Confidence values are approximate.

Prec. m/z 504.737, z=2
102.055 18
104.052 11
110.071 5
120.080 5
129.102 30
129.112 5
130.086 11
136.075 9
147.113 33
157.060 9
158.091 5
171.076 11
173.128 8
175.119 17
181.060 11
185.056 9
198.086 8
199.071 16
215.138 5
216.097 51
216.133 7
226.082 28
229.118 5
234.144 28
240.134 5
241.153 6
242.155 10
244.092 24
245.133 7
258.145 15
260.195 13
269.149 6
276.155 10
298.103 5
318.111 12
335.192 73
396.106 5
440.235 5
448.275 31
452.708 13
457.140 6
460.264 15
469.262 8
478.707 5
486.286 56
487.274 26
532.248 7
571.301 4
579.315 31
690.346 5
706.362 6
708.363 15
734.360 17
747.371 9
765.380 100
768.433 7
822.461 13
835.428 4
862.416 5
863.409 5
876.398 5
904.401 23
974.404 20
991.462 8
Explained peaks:
  765.380 y7
  335.192 y3
  216.097 a2
  147.113 y1
  579.315 y5
  448.275 y4
  129.102 y1-H2O
  234.144 y2
  226.082 b2-H2O
  244.092 b2
  102.055 E immonium
  708.363 y6
  318.111 int GEM
  130.086 y1-NH3
  104.052 M immonium
  747.371 y7-H2O
  245.133 int MI
  216.133 y2-H2O
  215.138 int IT
  690.346 y6-H2O
Proposed peptide: NEGEMITSK
Confidence in the match: firm
Mods: none
Chemical formula: C40H69N11O17S
Calculated mass: 1007.4594 Da

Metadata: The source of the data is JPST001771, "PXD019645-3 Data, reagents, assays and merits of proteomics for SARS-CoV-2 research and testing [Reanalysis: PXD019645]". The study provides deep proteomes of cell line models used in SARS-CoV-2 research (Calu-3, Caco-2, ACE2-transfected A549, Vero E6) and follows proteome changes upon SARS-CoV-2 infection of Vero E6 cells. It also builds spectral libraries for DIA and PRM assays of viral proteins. Sample conditions: material: cells. Proteolysis was carried out with trypsin. Acquisition instrument: Orbitrap Fusion Lumos.